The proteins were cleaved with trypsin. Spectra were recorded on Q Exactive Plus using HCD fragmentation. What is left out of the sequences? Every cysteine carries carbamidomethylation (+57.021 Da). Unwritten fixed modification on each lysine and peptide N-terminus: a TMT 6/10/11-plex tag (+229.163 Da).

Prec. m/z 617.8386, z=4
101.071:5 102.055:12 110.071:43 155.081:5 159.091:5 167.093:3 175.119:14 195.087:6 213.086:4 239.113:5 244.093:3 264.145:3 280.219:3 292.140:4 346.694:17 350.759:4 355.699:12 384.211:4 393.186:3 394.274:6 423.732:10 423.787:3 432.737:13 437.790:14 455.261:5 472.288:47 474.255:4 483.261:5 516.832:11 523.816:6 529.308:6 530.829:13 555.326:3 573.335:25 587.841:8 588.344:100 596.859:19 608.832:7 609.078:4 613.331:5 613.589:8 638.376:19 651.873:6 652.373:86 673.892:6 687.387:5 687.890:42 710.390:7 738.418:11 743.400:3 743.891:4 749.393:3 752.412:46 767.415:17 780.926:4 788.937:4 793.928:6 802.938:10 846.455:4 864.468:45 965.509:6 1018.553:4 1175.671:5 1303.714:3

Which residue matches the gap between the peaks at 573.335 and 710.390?
A residue mass of 137.059, that of histidine (H), matches the observed gap of 137.055.

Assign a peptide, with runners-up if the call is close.
1. KLSSWDQAETPGHTPSLR (99%)

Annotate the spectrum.
175.12 y1, 472.29 y4, 573.34 y5, 710.39 y6, 355.70 y6++, 767.42 y7, 384.21 y7++, 864.47 y8, 432.74 y8++, 965.51 y9, 483.26 y9++, 350.76 b2++, 394.27 b3++, 437.79 b4++, 530.83 b5++, 1175.67 b6, 588.34 b6++, 652.37 b7++, 687.89 b8++, 752.41 b9++, 802.94 b10++, 455.26 y4-NH3, 555.33 y5-H2O, 346.69 y6-H2O++, 846.46 y8-H2O, 423.73 y8-H2O++, 474.26 y9-H2O++, 743.40 b9-H2O++, 793.93 b10-H2O++, 613.33 precursor-H2O++++, 155.08 internal-PG, 167.09 internal-GH-CO, 195.09 internal-GH, 239.11 internal-HT, 244.09 internal-DQ, 292.14 internal-PGH, 393.19 internal-TPGH, 101.07 Imm-Q, 102.06 Imm-E, 110.07 Imm-H, 159.09 Imm-W

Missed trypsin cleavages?
Count: 1. Location: after K1.